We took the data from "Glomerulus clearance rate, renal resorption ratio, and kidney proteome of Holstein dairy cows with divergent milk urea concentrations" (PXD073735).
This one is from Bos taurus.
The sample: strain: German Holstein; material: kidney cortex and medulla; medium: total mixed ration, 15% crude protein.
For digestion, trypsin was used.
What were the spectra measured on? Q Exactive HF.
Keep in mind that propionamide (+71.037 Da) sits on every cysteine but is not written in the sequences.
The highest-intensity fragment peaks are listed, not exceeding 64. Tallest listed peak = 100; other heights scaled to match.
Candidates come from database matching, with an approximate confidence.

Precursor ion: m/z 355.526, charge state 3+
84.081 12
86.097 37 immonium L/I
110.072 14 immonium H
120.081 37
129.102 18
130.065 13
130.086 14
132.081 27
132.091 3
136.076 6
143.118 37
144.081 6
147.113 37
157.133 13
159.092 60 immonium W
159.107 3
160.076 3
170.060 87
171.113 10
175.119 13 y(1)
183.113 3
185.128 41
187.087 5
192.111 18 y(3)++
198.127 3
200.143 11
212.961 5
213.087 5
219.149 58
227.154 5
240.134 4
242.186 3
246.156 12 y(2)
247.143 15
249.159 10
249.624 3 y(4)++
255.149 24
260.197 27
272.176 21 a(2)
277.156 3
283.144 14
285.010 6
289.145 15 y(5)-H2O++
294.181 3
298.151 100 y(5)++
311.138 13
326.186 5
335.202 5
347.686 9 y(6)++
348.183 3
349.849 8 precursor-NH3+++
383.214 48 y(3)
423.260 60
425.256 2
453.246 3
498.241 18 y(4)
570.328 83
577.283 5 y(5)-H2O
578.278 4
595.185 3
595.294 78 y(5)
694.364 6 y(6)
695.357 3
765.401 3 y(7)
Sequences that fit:
1. WLAVPDHAR (confident, 99%)
Molecular formula: C49H73N15O12
Backbone bonds with an ion: 7 of 8
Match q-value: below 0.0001
From protein: Enoyl-CoA delta isomerase 1, mitochondrial (DCI, Q2NL38)
Residues: 244-252
Measured neutral mass: 1063.556 Da